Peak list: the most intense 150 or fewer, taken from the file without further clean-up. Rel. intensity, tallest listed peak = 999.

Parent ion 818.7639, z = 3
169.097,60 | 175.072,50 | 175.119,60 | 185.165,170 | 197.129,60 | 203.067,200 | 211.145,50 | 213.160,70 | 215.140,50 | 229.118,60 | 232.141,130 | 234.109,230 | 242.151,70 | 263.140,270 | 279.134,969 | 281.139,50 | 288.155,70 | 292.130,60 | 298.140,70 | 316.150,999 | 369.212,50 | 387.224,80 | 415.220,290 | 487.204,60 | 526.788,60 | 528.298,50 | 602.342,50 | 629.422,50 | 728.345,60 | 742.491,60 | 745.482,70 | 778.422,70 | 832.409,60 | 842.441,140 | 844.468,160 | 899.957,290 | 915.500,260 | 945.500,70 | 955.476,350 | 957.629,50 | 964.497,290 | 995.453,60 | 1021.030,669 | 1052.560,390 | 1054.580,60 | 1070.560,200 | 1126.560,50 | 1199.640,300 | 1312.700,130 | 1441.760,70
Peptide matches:
  SDLVLQDELELFHALEAWLGR (prob. 0.99)
PTMs: none
Monoisotopic mass: 2453.2591 Da
Mass error: +4.4 ppm
Bond coverage: 15 of 20
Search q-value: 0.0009
Protein: BTB/POZ domain-containing protein 17 (Btbd17, Q9DB72)
Position in protein: 220-240
Taxon: Mus musculus
Fragment ions: 316.150 [b3], 1052.560 [y9], 955.476 [y16-NH3++], 1199.640 [y10], 415.220 [b4], 899.957 [y15++], 915.500 [y8], 203.067 [b2], 185.165 [int. LV-CO], 844.468 [y7], 842.441 [y14++], 232.141 [y2], 1312.700 [y11], 387.224 [a4], 213.160 [int. LV], 242.151 [int. LQ], 288.155 [a3], 298.140 [b3-H2O], 1441.760 [y12], 175.119 [y1], 229.118 [int. DL], 487.204 [int. DELE], 526.788 [y9++], 175.072 [a2], 528.298 [b5], 602.342 [y5]

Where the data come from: Taxon: Mus musculus. The sample: material: brain. Protease used: trypsin. What were the spectra measured on? Q Exactive.